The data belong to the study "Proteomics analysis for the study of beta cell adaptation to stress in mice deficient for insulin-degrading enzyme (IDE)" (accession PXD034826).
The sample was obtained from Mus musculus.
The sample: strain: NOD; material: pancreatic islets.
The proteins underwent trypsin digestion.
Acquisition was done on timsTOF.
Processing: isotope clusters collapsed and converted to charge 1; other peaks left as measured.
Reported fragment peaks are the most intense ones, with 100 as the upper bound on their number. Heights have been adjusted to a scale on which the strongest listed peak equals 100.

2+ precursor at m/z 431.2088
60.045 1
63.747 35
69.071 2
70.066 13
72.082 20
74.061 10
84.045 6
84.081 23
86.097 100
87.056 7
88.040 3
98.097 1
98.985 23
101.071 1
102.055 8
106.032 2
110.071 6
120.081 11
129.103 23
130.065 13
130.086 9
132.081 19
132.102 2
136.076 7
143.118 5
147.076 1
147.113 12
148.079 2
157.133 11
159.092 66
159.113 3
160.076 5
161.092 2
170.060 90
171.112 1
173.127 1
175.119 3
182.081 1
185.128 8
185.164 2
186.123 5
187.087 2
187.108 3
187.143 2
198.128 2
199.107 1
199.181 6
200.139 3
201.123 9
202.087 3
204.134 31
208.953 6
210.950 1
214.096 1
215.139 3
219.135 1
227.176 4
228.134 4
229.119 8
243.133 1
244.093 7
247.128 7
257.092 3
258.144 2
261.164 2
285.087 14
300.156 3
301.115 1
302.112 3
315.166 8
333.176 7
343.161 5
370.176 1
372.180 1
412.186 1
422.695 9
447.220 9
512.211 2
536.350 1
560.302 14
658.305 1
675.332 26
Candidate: WDLNEGK (confidence 99%)
Chemical formula: C38H56N10O13; Calculated mass: 860.4028 Da; Precursor error: +0.2 ppm; Matched intensity: 48%; Cleavages seen: 6 of 6; Precursor neutral mass: 860.403 Da; Specificity: one end was not made by the enzyme; Residues whose order the peaks leave open: none
Identified fragments:
147.11: y1
204.13: y2
333.18: y3
447.22: y4
560.30: y5
675.33: y6
302.11: b2
129.10: y1-H2O
130.09: y1-NH3
186.12: y2-H2O
187.11: y2-NH3
315.17: y3-H2O
658.31: y6-NH3
512.21: b4-NH3
422.70: prec-NH3 2+
301.12: int. NEG
343.16: int. DLN
84.05: immonium E-H2O
84.08: immonium K-NH3
86.10: immonium L/I
87.06: immonium N
88.04: immonium D
102.06: immonium E
159.09: immonium W